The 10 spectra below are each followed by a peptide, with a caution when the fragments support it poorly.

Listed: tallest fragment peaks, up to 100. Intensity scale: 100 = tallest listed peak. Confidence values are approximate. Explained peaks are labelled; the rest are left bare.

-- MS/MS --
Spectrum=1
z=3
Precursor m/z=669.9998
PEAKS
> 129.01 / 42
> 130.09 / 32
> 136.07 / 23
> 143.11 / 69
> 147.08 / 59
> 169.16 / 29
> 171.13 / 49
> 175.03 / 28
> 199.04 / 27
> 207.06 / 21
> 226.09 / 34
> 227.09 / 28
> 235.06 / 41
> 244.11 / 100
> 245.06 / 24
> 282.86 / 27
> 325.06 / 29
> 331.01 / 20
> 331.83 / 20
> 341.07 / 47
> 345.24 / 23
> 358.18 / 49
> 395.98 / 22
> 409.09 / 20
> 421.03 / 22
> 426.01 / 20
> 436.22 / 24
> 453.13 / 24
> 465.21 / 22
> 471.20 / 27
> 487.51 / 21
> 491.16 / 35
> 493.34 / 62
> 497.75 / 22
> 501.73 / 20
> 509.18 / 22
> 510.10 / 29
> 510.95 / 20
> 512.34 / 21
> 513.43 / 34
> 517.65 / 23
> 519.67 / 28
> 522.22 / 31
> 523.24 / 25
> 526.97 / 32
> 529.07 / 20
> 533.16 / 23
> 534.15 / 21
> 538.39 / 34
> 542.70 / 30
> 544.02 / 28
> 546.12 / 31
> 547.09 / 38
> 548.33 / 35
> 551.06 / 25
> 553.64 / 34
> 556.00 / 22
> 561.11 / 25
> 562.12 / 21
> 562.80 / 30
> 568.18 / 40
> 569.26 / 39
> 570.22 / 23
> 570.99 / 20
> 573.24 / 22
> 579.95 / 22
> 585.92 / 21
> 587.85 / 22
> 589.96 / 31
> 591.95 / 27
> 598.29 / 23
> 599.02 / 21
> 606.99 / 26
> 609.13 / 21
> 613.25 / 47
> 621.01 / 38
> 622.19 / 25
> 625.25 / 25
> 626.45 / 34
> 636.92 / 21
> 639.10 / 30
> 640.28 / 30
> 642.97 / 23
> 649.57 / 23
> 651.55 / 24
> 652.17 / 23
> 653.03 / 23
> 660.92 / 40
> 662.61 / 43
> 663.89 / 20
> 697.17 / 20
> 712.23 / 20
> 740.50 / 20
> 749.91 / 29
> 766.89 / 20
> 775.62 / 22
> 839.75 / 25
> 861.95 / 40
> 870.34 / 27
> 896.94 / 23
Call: unidentified

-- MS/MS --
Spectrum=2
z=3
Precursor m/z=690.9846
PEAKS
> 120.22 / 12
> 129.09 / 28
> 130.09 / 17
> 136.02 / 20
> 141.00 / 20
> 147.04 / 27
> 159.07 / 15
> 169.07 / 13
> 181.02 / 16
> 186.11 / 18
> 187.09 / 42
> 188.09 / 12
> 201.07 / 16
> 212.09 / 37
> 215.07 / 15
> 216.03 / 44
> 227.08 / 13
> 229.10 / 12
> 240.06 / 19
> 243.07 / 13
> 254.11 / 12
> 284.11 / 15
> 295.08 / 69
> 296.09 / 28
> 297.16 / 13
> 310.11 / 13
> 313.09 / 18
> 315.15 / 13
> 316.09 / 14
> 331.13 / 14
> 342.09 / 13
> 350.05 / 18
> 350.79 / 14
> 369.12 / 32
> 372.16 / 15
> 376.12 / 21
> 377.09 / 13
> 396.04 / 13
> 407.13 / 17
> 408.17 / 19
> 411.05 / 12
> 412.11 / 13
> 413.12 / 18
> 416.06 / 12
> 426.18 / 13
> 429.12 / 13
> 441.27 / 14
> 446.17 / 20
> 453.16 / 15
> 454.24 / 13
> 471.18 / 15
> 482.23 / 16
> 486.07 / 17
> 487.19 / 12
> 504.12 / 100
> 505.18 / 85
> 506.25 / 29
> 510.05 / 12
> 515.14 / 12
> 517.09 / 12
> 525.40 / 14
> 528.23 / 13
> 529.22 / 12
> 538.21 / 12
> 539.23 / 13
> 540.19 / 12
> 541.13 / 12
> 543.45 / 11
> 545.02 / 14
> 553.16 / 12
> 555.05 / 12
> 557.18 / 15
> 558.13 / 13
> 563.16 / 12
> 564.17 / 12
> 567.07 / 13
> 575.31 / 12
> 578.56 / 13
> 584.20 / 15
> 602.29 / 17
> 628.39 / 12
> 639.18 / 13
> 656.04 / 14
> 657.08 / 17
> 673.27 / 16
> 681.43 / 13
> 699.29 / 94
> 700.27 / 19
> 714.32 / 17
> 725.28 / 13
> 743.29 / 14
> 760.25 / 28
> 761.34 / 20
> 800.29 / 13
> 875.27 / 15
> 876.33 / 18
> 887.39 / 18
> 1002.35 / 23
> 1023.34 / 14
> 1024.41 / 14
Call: no reliable match

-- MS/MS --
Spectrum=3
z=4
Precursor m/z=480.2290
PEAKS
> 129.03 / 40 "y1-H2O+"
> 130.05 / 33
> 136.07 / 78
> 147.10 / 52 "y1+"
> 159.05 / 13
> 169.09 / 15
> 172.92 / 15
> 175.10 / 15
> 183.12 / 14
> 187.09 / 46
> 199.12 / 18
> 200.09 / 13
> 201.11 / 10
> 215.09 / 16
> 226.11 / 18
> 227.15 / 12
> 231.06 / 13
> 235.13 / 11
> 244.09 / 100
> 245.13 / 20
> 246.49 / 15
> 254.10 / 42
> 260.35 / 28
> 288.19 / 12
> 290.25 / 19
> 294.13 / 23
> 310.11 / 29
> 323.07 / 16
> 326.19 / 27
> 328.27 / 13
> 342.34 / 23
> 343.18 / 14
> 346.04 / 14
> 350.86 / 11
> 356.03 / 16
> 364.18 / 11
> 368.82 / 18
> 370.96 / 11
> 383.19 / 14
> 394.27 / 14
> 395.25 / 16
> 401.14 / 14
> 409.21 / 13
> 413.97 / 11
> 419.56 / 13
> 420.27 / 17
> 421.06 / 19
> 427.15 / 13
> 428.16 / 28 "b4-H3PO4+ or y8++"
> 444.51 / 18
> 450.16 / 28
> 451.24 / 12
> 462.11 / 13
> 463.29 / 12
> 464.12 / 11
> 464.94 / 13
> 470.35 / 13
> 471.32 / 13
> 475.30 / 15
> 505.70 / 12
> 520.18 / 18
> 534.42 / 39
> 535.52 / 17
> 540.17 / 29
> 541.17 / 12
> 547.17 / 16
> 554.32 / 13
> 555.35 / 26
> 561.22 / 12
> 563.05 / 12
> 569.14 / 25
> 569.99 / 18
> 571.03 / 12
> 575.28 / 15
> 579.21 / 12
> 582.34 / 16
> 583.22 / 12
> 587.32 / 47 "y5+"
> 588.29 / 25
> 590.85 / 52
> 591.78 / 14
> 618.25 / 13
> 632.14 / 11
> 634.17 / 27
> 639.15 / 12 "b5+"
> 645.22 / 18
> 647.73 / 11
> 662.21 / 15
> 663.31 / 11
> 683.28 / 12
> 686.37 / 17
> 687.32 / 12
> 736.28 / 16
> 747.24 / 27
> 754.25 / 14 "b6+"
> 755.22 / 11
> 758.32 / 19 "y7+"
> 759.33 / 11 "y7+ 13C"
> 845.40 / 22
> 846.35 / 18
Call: KEST[Phospho]LDAHTPNGTEPLK
ID confidence: weak
Alternatives: KES[Phospho]TLDAHTPNGTEPLK (very weak)
Same sequence; the site is what is uncertain.

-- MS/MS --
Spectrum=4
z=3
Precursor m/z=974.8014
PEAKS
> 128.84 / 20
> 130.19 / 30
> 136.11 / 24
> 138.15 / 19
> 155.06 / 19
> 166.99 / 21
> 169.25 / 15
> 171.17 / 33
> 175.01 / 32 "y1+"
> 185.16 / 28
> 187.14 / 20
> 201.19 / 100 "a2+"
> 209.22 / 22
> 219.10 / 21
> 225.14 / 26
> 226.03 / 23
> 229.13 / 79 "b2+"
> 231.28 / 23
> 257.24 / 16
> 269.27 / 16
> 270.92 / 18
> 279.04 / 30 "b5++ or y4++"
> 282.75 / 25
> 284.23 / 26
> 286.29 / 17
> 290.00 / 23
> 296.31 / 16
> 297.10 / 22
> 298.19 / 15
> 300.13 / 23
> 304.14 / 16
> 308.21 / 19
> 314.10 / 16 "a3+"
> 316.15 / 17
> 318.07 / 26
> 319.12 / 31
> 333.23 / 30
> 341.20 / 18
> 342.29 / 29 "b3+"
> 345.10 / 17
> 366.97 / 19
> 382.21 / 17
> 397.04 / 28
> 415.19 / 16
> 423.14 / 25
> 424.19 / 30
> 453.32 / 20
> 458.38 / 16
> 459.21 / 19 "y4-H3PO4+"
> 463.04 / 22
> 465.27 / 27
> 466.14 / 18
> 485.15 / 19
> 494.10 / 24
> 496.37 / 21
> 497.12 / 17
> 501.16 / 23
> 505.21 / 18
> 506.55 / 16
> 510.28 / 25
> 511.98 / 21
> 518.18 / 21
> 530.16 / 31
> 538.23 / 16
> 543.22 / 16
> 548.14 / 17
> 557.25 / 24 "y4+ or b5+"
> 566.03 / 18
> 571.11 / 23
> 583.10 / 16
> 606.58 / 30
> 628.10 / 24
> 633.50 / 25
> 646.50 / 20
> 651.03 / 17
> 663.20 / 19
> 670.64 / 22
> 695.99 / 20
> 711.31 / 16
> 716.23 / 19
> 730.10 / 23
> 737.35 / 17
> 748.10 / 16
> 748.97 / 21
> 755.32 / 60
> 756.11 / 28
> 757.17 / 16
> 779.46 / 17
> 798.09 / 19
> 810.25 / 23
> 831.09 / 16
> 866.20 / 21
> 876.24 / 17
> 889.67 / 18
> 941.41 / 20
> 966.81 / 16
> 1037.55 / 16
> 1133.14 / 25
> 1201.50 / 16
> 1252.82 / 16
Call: EVLSKFGQMLGSNMTEFHSQIS[Phospho]KSR isolated at M+1
ID confidence: weak
Alternatives: EVLSKFGQMLGSNMTEFHSQISKS[Phospho]R isolated at M+1 (very weak); EVLSKFGQMLGSNMTEFHS[Phospho]QISKSR isolated at M+1 (very weak)
Same sequence; the site is what is uncertain.

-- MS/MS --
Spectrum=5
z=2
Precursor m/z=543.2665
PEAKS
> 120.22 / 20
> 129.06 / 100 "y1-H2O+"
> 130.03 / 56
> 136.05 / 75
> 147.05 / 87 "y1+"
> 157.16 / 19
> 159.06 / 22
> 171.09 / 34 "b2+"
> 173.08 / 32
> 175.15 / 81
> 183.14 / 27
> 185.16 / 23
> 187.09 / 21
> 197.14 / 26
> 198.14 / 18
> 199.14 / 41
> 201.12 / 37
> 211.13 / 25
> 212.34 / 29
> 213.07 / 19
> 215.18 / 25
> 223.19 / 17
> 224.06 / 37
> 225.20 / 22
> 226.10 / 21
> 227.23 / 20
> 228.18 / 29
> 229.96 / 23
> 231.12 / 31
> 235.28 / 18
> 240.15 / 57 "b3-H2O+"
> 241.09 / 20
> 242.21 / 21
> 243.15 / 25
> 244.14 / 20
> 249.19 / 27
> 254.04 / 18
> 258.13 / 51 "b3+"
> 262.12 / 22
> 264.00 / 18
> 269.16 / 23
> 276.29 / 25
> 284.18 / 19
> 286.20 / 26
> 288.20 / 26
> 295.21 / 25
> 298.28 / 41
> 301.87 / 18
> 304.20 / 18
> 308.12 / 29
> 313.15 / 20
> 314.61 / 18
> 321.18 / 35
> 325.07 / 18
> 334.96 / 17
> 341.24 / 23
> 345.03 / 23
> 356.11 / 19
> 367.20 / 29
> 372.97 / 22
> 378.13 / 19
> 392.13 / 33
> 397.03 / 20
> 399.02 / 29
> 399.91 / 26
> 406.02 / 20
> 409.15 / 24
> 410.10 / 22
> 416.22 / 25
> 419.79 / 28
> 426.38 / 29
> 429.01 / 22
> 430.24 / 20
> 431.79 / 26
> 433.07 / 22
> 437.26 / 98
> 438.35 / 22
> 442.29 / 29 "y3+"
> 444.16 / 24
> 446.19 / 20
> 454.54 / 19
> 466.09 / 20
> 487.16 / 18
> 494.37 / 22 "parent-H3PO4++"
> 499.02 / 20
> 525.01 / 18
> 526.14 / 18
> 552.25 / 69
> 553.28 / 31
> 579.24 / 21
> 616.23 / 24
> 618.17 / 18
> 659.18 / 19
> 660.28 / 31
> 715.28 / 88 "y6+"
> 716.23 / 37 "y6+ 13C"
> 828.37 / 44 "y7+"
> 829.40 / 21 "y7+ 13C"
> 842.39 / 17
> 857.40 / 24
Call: IGSLSVSS[Phospho]QK
ID confidence: weak
Alternatives: IGSLSVS[Phospho]SQK (very weak); IGS[Phospho]LSVSSQK (very weak); EQIYDVYR (very weak)

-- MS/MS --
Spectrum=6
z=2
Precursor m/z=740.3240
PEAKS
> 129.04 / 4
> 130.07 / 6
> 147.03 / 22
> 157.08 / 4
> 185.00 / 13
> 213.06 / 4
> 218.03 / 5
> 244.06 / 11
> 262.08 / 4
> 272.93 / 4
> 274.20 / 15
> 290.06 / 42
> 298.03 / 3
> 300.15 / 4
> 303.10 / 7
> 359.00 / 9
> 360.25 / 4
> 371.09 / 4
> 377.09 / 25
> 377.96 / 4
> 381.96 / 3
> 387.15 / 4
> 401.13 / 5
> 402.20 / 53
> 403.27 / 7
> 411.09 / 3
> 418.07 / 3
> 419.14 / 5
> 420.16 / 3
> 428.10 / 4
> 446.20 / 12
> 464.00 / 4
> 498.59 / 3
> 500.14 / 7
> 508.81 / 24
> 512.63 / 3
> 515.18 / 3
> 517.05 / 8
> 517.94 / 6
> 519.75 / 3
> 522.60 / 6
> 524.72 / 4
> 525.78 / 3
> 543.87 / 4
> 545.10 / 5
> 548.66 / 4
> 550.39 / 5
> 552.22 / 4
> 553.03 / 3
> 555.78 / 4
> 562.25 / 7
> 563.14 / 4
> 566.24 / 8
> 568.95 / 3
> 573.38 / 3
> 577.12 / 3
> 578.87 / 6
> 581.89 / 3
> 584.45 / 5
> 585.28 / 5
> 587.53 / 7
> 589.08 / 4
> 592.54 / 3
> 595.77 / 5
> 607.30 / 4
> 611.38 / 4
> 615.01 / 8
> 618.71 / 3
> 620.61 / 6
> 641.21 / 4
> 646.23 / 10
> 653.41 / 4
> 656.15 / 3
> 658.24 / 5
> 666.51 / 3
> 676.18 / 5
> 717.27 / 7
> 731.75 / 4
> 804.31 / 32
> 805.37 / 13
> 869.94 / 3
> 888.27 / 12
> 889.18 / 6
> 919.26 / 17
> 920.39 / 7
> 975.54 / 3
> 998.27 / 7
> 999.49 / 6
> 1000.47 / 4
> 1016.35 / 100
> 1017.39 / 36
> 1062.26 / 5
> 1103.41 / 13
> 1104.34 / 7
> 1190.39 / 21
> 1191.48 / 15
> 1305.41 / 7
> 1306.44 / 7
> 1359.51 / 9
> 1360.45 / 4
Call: none found

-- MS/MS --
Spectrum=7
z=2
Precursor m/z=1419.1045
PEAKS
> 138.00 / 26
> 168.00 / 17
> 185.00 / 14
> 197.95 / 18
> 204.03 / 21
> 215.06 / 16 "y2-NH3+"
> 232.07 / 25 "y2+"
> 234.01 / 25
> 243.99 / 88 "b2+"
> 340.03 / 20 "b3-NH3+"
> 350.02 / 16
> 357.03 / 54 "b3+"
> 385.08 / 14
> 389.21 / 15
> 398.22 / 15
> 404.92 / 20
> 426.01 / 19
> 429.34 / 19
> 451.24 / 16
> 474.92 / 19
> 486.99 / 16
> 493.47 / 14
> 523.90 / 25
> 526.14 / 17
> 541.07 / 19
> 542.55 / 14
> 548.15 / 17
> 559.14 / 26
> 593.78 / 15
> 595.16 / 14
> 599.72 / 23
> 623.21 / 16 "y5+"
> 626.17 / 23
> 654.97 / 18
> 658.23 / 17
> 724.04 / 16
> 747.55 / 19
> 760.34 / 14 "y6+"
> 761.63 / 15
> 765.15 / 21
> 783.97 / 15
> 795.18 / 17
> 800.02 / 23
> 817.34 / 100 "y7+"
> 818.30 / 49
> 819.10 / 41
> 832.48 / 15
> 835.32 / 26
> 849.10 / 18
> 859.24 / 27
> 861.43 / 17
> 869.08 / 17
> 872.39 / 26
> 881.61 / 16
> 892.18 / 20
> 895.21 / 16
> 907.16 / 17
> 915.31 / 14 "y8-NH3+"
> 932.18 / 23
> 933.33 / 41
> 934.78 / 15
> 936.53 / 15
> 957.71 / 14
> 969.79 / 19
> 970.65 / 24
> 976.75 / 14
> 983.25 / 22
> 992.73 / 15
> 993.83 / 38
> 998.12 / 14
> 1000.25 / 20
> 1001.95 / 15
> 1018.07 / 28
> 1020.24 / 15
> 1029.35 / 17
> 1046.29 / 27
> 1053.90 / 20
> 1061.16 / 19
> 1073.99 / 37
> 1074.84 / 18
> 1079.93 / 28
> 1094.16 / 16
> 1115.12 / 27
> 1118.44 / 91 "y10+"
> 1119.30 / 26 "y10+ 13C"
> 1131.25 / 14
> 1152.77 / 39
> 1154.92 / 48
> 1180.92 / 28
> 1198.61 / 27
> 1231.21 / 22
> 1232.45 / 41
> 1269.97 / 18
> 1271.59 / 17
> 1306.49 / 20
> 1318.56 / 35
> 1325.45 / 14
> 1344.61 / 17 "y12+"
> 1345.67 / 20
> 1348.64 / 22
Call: NELGWCDVAY[Phospho]NFLIGEDGHVYEGR isolated at M+1
ID confidence: strong
Alternatives: NELGWCDVAY[Phospho]N[Deamidated]FLIGEDGHVYEGR (very weak)
The extra dalton could be deamidation or an isotope peak.
Modified residues: phosphorylation on Y10
Molecular formula: C123H175N32O42PS
Protein match: Peptidoglycan recognition protein 1 (Pglyrp1, O88593)

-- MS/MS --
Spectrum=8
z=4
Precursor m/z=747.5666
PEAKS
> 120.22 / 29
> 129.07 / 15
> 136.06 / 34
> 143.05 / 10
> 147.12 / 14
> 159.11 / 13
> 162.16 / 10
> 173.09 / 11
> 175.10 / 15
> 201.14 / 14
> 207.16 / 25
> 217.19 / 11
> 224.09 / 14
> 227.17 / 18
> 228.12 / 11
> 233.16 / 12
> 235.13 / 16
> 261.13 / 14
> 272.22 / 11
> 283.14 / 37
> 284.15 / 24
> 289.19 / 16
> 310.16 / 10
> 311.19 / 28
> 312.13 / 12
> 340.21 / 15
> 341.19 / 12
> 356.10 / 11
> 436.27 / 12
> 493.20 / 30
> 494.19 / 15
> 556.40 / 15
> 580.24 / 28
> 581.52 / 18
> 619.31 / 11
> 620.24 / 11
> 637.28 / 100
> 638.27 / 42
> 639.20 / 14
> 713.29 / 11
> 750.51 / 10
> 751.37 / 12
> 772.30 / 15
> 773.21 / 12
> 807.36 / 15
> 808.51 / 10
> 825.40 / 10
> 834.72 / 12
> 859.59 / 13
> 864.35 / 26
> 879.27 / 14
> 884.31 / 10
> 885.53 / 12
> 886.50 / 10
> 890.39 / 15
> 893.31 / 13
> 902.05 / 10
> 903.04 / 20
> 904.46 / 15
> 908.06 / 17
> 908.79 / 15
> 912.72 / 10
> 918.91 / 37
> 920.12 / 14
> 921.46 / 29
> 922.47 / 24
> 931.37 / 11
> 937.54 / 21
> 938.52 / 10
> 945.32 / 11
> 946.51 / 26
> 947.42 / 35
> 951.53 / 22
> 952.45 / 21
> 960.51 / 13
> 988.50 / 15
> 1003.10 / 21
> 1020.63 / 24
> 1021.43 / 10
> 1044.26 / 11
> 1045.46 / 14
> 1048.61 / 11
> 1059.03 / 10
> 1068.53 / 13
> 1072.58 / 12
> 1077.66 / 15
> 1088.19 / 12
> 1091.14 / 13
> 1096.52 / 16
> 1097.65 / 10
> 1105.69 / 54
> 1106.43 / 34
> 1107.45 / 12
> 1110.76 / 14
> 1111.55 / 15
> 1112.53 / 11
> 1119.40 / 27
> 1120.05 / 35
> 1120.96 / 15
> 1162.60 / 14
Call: unassigned

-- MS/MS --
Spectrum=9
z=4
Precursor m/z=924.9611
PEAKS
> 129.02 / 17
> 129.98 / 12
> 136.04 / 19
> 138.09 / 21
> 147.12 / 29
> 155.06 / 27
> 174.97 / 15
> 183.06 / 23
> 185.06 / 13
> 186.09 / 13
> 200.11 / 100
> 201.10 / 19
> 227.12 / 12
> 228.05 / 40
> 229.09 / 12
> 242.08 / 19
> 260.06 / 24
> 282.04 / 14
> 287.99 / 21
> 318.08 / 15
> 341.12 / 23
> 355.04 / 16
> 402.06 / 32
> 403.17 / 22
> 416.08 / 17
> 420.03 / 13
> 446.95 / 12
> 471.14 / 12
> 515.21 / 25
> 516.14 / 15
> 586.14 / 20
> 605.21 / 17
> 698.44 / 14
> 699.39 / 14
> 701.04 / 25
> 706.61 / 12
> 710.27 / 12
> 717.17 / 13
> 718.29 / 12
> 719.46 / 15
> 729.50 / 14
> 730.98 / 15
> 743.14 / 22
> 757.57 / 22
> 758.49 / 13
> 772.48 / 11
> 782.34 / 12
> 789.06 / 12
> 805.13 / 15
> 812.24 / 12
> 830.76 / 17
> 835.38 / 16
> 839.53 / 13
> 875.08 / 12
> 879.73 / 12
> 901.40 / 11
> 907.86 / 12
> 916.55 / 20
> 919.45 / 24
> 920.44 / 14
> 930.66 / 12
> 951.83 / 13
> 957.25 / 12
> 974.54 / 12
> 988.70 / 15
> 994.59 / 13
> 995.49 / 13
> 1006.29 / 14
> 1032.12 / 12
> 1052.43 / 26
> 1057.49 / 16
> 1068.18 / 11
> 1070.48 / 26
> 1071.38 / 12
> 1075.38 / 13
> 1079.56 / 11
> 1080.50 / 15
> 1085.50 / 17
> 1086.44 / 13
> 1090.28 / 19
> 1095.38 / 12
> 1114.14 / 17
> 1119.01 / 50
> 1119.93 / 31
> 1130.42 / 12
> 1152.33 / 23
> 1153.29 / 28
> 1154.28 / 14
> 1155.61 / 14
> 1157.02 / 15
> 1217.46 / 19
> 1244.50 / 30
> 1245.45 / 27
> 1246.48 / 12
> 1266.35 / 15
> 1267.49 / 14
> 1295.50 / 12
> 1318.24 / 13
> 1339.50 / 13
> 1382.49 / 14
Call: unknown

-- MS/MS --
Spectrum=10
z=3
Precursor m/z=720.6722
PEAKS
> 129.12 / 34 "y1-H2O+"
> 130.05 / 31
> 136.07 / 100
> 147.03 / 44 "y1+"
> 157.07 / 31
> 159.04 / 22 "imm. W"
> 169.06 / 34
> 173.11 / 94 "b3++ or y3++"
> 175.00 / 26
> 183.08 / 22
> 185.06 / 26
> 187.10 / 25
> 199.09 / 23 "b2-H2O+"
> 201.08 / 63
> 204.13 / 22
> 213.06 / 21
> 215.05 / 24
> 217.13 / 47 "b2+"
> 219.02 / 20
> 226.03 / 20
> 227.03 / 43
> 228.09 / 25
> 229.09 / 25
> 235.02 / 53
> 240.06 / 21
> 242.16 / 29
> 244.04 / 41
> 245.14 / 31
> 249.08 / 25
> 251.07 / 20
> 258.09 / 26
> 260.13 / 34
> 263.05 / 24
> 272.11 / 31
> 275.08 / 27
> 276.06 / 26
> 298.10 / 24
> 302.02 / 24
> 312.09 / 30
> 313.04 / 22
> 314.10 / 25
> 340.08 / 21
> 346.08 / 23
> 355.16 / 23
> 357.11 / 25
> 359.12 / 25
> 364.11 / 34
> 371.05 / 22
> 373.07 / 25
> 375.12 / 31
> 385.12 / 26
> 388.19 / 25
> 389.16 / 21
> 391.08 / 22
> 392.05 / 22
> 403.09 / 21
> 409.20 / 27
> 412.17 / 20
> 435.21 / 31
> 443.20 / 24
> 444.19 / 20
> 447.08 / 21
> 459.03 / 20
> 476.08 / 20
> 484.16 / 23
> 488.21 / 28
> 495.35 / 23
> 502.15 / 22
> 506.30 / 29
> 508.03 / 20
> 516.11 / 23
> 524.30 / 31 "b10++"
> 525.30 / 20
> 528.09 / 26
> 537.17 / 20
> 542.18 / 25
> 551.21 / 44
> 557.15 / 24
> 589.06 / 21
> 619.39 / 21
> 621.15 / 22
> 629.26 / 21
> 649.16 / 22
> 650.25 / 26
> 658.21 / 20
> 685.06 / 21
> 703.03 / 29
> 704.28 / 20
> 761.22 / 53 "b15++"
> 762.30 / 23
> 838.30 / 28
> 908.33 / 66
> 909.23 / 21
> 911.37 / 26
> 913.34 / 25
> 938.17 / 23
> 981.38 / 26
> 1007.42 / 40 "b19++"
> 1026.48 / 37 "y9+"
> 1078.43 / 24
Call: ESKLGSTC[Carbamidomethyl]LASGWGSIT[Phospho]PTK
ID confidence: moderate
Alternatives: ESKLGSTC[Carbamidomethyl]LASGWGS[Phospho]ITPTK (very weak); ESKLGSTC[Carbamidomethyl]LASGWGSITPT[Phospho]K (very weak)
Same sequence; the site is what is uncertain.
Protein match: Kallikrein 1-related peptidase b8 (Klk1b8, P07628)

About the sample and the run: In terms of species, the sample is from Mus musculus. Measured on Orbitrap Fusion Lumos. Expect fragment mass errors of up to 0.5 m/z.